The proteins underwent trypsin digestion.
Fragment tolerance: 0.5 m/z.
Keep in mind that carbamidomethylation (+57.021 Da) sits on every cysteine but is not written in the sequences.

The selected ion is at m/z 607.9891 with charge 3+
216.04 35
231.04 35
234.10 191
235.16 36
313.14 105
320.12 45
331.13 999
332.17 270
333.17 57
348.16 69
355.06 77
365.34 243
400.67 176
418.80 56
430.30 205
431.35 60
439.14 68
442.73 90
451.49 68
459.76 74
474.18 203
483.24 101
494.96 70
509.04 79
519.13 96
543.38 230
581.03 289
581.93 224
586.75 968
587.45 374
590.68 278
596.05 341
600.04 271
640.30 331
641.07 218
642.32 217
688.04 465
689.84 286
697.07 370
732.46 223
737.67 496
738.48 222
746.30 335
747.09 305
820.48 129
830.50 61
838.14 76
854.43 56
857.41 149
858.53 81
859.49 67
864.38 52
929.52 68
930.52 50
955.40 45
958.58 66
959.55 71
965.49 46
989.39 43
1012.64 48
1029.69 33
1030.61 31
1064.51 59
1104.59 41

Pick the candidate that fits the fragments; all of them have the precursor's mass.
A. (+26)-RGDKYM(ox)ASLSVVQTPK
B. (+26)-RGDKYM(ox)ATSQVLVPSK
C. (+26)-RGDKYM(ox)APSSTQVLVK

(+26)-RGDKYM(ox)ATSQVLVPSK, choice B.

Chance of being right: 85%
Fragment annotation:
* 234.10 = y2
* 313.14 = y3-H2O
* 331.13 = y3
* 355.06 = b3
* 430.30 = y4
* 431.35 = y4 M+1
* 474.18 = b8-H2O^2+
* 483.24 = b4 or b8^2+
* 543.38 = y5
* 590.68 = b10^2+
* 640.30 = b11^2+
* 688.04 = b12-H2O^2+
* 697.07 = b12^2+
* 746.30 = b13^2+
* 820.48 = y15^2+
* 857.41 = y8
* 858.53 = y8 M+1
* 864.38 = b7
* 958.58 = y9
* 965.49 = b8
* 1029.69 = y10